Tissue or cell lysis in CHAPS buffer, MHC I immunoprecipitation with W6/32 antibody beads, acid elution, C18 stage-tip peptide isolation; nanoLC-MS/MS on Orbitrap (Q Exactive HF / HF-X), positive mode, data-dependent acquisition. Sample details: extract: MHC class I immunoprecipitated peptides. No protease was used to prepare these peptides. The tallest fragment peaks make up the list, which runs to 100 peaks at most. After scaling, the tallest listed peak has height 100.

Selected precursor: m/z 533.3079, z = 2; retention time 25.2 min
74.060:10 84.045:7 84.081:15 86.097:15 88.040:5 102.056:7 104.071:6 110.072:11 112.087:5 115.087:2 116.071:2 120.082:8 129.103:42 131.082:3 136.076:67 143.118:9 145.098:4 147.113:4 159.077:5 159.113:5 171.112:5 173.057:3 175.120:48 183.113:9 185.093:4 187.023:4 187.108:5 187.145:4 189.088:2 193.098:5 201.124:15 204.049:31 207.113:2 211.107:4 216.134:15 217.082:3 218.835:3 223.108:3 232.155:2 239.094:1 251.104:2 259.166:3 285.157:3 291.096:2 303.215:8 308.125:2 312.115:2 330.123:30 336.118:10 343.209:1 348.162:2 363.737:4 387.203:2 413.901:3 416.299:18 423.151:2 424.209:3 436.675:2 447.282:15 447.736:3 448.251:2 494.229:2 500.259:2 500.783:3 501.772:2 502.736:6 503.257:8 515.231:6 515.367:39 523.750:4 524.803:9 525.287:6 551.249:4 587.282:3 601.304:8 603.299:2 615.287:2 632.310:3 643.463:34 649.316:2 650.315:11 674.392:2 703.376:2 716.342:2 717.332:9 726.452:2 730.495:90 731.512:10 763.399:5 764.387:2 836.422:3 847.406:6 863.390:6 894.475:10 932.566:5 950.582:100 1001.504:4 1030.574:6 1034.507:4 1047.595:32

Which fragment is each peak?
175.120 = y1+, 303.215 = y2+, 416.299 = y3+, 515.367 = y4+, 643.463 = y5+, 730.495 = y6+, 447.282 = y7++, 950.582 = y8+, 173.057 = b2+, 336.118 = b3+, 423.151 = b4+, 551.249 = b5+, 650.315 = b6+, 763.399 = b7+, 932.566 = y8-H2O+, 632.310 = b6-H2O+, 88.040 = a1+, 308.125 = a3+, 216.134 = internal-SK, 223.108 = internal-YS-CO, 251.104 = internal-YS, 84.081 = imm(K-NH3), 86.097 = imm(L/I), 112.087 = imm(R-NH3), 136.076 = imm(Y)

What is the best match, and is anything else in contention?
DGYSKVIKR
ID confidence: 0.99